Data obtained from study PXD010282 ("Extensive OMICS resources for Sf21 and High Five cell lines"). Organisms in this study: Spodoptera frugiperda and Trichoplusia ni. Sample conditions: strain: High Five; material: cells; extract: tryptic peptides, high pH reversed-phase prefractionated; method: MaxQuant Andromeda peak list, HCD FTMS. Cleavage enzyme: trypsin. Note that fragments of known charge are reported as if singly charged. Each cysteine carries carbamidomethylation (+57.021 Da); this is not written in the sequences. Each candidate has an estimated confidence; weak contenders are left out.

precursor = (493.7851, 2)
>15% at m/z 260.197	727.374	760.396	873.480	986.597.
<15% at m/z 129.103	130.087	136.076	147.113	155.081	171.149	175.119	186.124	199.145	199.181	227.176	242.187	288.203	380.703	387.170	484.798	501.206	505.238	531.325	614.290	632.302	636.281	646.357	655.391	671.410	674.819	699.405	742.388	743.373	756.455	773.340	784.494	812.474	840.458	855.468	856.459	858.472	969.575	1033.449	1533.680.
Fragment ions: 147.113 -> y1 +K, 260.197 -> y2 +I, 531.325 -> y4 +RD, 646.357 -> y5 +D, 760.396 -> y6 +N, 380.703 -> y6++, 873.480 -> y7 +L, 227.176 -> b2 +LL, 727.374 -> b6, 840.458 -> b7 +I, 129.103 -> y1-H2O, 130.087 -> y1-NH3, 242.187 -> y2-H2O, 742.388 -> y6-H2O, 743.373 -> y6-NH3, 855.468 -> y7-H2O, 856.459 -> y7-NH3, 199.181 -> a2, 501.206 -> internal NDRD
Peptide candidates:
  LLNDRDIK 99%
PTMs: none
Calculated mass: 985.5556 Da
Error: +0.0 ppm
Order taken from the database: R5-D6